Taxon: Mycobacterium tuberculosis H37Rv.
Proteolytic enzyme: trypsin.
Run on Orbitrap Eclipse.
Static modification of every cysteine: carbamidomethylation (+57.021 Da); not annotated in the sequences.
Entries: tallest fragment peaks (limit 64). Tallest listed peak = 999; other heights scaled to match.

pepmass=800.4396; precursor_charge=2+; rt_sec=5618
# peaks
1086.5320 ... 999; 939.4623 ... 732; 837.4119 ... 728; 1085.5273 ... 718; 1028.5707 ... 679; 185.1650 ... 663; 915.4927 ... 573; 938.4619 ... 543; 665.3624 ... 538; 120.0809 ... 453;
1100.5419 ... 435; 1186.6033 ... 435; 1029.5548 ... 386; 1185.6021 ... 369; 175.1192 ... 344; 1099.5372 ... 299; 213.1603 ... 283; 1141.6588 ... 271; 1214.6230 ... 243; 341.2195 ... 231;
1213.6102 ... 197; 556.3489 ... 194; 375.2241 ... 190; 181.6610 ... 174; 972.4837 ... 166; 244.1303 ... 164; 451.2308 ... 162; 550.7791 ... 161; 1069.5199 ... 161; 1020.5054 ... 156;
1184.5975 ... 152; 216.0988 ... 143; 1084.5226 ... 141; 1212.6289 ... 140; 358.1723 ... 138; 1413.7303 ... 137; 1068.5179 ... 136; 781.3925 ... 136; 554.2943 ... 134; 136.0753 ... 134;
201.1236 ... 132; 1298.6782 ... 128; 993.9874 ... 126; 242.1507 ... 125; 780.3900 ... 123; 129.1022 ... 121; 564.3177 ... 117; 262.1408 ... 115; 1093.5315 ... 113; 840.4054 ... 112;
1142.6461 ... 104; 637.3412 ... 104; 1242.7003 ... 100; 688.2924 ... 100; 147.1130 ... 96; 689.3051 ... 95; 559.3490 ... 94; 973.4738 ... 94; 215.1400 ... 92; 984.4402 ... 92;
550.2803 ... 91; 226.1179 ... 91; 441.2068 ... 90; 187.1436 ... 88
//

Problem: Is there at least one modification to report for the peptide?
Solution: Negative.

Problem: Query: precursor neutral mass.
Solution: Neutral mass: 1598.865 Da; formula: (m/z − 1.00728) × 2.

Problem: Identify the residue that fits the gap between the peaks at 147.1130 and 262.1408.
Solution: Gap 115.0278: aspartate (D), residue mass 115.0269.

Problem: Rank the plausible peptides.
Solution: SGVNTLLNGGQALLDK
Match confidence: secure
Alternative assignments: none

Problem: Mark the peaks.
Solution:
129.1022,y1-H2O
147.1130,y1
226.1179,b3-H2O
244.1303,b3
262.1408,y2
358.1723,b4
375.2241,y3
441.2068,b5-H2O
554.2943,b6-H2O
559.3490,y5
915.4927,y9
1028.5707,y10
1141.6588,y11
1242.7003,y12
Likely co-fragmented peptide: VLQATNNDKDIVFTGDTLFER/3 at m/z 799.41, with y1 175.1192, b2 213.1603, b3 341.2195, y3 451.2308, y4 564.3177, y5 665.3624, y6 780.3900, y7 837.4119, y8 938.4619, y9 1085.5273, b10 1099.5372, y10 1184.5975, b11 1212.6289